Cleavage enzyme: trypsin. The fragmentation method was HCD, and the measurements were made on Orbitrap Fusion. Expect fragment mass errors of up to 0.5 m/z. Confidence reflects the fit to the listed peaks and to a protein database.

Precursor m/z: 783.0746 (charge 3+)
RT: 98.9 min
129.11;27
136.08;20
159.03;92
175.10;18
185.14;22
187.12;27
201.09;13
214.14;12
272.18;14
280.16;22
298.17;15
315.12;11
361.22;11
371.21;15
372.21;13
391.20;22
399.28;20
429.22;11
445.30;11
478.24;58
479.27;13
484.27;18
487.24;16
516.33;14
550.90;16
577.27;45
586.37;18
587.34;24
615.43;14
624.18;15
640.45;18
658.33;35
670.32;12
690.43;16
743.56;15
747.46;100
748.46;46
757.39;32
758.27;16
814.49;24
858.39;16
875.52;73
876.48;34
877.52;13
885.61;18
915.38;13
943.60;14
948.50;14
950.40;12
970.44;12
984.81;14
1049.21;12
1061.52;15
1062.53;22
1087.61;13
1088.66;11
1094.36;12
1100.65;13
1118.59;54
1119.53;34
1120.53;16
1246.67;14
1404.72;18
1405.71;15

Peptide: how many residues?
Residues: 23.

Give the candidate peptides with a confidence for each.
#1 SVPSIFAAAVGTQGWQGLVSSER, secure

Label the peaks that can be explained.
W immonium: 159.03
y1+: 175.10
b2+: 187.12
b4+: 371.21
y3+: 391.20
y4+: 478.24
y4+ M+1: 479.27
b5+: 484.27
y5+: 577.27
y6+: 690.43
y14-H2O++: 743.56
y7+: 747.46
y7+ M+1: 748.46
y16-H2O++: 814.49
y8-NH3+: 858.39
y8+: 875.52
y8+ M+1: 876.48
b10+: 943.60
y9+: 1061.52
y10-H2O+: 1100.65
y10+: 1118.59
y10+ M+1: 1119.53
y11+: 1246.67
y13+: 1404.72
y13+ M+1: 1405.71